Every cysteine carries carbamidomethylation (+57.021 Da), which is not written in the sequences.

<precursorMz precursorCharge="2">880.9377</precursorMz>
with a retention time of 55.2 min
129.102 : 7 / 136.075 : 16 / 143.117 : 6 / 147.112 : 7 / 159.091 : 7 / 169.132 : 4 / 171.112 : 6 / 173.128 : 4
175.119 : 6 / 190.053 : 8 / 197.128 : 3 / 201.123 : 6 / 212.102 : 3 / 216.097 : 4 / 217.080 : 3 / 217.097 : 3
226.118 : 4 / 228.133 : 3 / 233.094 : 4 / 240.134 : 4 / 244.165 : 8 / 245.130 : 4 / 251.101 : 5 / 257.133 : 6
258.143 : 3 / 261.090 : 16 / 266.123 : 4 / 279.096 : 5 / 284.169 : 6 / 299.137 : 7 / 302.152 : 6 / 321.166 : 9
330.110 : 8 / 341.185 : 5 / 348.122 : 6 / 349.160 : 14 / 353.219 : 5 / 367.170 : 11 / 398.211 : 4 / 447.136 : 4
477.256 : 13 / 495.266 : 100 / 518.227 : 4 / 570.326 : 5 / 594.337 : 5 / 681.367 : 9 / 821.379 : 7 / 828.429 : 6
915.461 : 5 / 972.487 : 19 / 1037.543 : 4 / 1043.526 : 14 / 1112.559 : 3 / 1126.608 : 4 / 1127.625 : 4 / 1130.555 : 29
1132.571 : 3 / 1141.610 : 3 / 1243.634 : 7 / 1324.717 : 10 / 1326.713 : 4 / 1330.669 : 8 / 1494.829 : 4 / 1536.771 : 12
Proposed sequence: GLMESISAGSFSVPGGHK
P(correct): 99%
Other possibilities: none in contention
Mods: none | Formula: C76H121N21O25S | Calculated mass: 1759.8563 Da | Cleavages seen: 15 of 17 | Protein: Guanylate-binding protein 6 (GBP6, Q6ZN66) | Residues: 416-433 | Observed mass: 1759.861 Da
Assignments:
y1-H2O 129.10
a2 143.12
y1 147.11
int. VP-CO 169.13
b2 171.11
int. SI-CO 173.13
int. VP 197.13
int. SI 201.12
int. PGG 212.10
int. SAG 216.10
int. ES 217.08
int. ME-CO 233.09
int. LM 245.13
int. ME 261.09
y2 284.17
b3 302.15
int. MES-H2O 330.11
int. MES 348.12
int. PGGH 349.16
y4 398.21
y5 495.27
b5 518.23
y6 594.34
y7 681.37
y8 828.43
y9 915.46
y10 972.49
y11 1043.53
y12 1130.56
y13 1243.63
y14 1330.67

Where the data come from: The sample material stems from Homo sapiens. Salivary proteins methanol/chloroform precipitated, FASP trypsin digestion, C18 desalting; nanoLC C18 (60 min 6-40% acetonitrile gradient) on Q Exactive Orbitrap, top-10 data-dependent acquisition, positive mode. Conditions of this sample: material: saliva. For digestion, trypsin was used. Fragment spectra were generated by HCD and measured on Q Exactive.